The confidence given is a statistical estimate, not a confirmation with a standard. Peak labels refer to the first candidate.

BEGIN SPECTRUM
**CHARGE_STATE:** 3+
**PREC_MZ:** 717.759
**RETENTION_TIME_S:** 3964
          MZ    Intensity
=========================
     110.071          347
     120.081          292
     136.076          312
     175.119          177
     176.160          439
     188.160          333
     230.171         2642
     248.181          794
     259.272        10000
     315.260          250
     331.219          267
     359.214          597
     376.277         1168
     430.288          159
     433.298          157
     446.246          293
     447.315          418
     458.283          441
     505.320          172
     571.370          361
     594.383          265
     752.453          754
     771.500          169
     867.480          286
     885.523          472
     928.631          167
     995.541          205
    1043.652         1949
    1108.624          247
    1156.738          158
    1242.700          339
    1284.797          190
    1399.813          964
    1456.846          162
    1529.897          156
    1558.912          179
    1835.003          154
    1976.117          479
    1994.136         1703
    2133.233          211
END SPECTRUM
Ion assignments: y1 +K(tmt) (376.28); y2 +A (447.32); y3 +F (594.38); y5 +GT (752.45); y6 +N(deam) (867.48); y7 +Q (995.54); y8 +I (1108.62); b1 +(tmt)-E (359.21); b2 +V (458.28); b3 +L (571.37); b4 +K(tmt) (928.63); b5 +D (1043.65); b6 +I (1156.74); b7 +Q (1284.80); b8 +N(deam) (1399.81); b9 +G (1456.85); a1 (331.22); a2 (430.29); F immonium (120.08); whole tag (230.17)
Best candidate: (tmt)-EVLK(tmt)DIQN(deam)GTFAK(tmt), 0.99
Modifications: a TMT 6/10/11-plex tag on the N-terminus, a TMT 6/10/11-plex tag on K4, deamidation on N8 and a TMT 6/10/11-plex tag on K13; Formula: C89[13C]12H166N19[15N]3O28; Calculated monoisotopic mass: 2150.2556 Da; Intensity explained: 41%; Bonds covered: 12 of 12; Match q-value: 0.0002; Protein match: Ketol-acid reductoisomerase (NADP(+)) (ilvC, P37253); Residues: 276-288; Taxon: Bacillus subtilis; Order taken from the database: none

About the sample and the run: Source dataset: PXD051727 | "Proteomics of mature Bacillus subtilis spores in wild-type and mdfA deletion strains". Sample origin: Bacillus subtilis PY79. Sample conditions: strain: PY79; material: mature spores; extract: high pH reversed-phase peptide fraction; fraction: 4. The protease here was trypsin. MS/MS acquired on Orbitrap Fusion.